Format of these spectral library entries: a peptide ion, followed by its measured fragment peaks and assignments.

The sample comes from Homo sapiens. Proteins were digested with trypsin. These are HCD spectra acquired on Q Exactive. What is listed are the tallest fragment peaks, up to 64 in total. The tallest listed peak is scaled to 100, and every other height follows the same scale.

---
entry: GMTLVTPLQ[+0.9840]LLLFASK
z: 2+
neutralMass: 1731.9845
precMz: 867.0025
mz: [120.081,129.102,130.086,136.076,143.118,147.113,158.093,159.077,161.074,169.097,169.134,171.112,173.128,175.119,179.038,183.113,183.149,185.092,185.128,185.164,187.072,187.143,189.069,197.128,199.108,199.180,201.123,207.113,209.129,211.145,213.086,213.123,213.160,215.140,229.117,234.146,240.134,243.134,272.105,290.117,303.100,340.189,344.199,357.197,360.104,374.136,385.191,387.238,403.202,452.253,453.273,487.220,554.312,565.338,566.352,667.399,679.443,890.502,891.494,1062.509,1130.682,1132.671,1231.730,1330.791]
intensity: [100.0,30.0,9.2,21.6,11.7,19.0,9.4,9.2,10.6,10.5,13.0,12.5,14.3,16.7,8.2,9.9,18.4,8.5,11.8,14.4,9.0,13.8,16.9,15.4,8.5,11.2,29.3,22.6,8.3,18.0,8.2,9.0,8.9,25.9,15.0,9.9,8.4,10.1,33.2,45.6,19.6,15.9,17.5,11.2,9.7,31.6,26.4,10.1,15.6,16.6,14.3,17.0,8.0,10.9,24.8,10.5,12.5,13.5,9.7,9.1,47.7,12.5,36.8,16.5]
annotation: ["imm(F)","y1-H2O","y1-NH3",null,null,"y1",null,null,"a2",null,null,null,null,null,null,null,null,null,null,null,null,null,"b2",null,null,null,null,null,null,null,null,null,null,null,null,"y2",null,null,"b3-H2O","b3",null,"int(PLQ[+0.9840])",null,null,null,null,"b4-H2O",null,"b4","y4","int(PLQ[+0.9840]L)",null,null,"y5","int(PLQ[+0.9840]LL)",null,"int(PLQ[+0.9840]LLL)",null,null,null,"y10",null,"y11","y12"]
Probability: 0.95